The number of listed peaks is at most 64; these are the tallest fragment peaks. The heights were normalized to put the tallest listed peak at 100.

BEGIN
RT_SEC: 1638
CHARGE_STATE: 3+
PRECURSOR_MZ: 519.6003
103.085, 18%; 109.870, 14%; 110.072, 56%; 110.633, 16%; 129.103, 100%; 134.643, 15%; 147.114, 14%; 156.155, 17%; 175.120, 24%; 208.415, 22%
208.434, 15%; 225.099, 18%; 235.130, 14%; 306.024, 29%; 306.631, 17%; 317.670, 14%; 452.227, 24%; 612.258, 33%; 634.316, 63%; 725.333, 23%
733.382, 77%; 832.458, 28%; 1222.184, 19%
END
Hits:
- HSVQC[+57.0215]LVVDKESR 0.99
Mods: carbamidomethylation on C5
Molecular formula: C64H109N21O22S
Calculated mass: 1555.7777 Da
Mass error: +0.9 ppm
Explained intensity: 54%
Bond coverage: 7 of 12
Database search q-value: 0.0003
From protein: Rab proteins geranylgeranyltransferase component A 1 (CHM, P24386)
Species: Homo sapiens
Order taken from the database: H1-S2, V3-Q4, D9-S12
Explained peaks:
110.072: H immonium
175.120: y1+
225.099: b2+
306.631: b5++
452.227: b4+
612.258: b5+
634.316: y5+
725.333: b6+
733.382: y6+
832.458: y7+

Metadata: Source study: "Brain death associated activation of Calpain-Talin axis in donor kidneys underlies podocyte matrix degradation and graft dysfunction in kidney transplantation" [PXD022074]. Species of origin: Homo sapiens. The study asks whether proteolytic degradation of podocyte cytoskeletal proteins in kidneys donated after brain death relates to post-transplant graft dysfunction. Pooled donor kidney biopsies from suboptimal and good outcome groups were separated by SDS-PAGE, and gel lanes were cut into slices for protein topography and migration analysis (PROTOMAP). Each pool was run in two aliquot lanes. Sample details: run type: fraction series; material: kidney cortex biopsy, pooled; fraction: gel slice 09. The protease here was trypsin. Instrument for these spectra: Q Exactive HF.